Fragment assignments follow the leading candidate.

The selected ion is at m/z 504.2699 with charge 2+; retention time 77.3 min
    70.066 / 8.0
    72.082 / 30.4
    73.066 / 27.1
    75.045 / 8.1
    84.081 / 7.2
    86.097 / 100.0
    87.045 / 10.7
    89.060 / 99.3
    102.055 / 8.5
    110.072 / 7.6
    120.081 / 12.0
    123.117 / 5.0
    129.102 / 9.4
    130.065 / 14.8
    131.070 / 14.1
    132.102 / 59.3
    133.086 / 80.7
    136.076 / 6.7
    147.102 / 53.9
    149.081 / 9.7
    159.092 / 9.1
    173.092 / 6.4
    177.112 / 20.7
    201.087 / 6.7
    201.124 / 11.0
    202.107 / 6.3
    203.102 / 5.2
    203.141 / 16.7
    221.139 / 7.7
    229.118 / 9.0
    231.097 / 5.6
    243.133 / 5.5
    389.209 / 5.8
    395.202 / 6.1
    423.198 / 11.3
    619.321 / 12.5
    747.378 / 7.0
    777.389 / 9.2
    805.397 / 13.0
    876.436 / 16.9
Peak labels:
86.10	imm. L/I
132.10	y1
72.08	imm. V
876.44	b8
203.14	y2
805.40	b7
619.32	b6
423.20	b4
201.12	a2
159.09	imm. W
229.12	b2
102.06	imm. E
70.07	imm. P
110.07	imm. H
395.20	a4
Match: VEGHPVWAL
Confidence: very strong
Mods: none
Formula: C48H70N12O12
Calculated mass: 1006.5236 Da
Error: +1.6 ppm
Intensity explained: 42%
Bonds covered: 5 of 8
Protein: Nuclear pore complex protein Nup93 (NUP93, Q8N1F7)
Taxon: Homo sapiens
Observed mass: 1006.525 Da
Residues whose order the peaks leave open: V1-E2, G3-H4, P5-V6

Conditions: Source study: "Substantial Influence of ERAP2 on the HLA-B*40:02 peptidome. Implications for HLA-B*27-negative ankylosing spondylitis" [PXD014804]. Material from Homo sapiens was analysed. Sample conditions: strain: HMy2.C1R transfected with HLA-B*40:02; material: B lymphoblastoid cells; extract: HLA class I-bound peptides (W6/32 immunoaffinity, acid elution). The analysis was done without digesting the sample with a protease. Instrument and fragmentation method: Q Exactive, HCD.